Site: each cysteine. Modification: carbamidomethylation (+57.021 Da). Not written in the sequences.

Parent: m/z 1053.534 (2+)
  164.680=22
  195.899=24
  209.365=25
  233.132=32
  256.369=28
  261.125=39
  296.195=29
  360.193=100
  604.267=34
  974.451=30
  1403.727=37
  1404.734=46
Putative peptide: M(+15.99)LVDEVGDVTITNDGATVLK
Estimated probability: 0.90
Explained intensity: 70%
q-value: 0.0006
From protein: T-complex protein 1 subunit alpha (TRIADDRAFT_63350, B3S2A0)
Position in protein: 47-66
Observed mass: 2105.053 Da
Order taken from the database: M1-L2, D4-V6, G7-V9, T10-K20
What each peak is:
* 1403.727 = y14
* 261.125 = b2
* 360.193 = b3
* 974.451 = b9
* 296.195 = b3-CH4SO
* 233.132 = a2
* 1404.734 = y14 M+1

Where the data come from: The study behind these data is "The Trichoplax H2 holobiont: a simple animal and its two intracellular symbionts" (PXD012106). Organism: Trichoplax sp. H2. Sample details: material: whole animals. For digestion, trypsin was used. Instrument used: Q Exactive. Fragmentation used: HCD.